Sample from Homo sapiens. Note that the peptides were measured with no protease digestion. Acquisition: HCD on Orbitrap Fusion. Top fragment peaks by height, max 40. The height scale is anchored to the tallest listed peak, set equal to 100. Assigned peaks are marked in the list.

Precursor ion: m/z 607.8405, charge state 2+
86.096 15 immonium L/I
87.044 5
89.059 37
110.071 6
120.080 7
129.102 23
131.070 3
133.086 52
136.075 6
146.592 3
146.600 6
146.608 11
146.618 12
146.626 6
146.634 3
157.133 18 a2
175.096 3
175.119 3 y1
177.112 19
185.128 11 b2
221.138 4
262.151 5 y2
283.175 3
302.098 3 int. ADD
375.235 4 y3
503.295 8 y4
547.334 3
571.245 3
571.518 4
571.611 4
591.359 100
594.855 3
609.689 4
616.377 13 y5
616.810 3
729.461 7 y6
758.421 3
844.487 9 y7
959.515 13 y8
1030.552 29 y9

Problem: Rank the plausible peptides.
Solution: ALADDILQLSR [confident]

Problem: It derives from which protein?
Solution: Mitoguardin 2 (MIGA2, Q7L4E1), residues 548 to 558.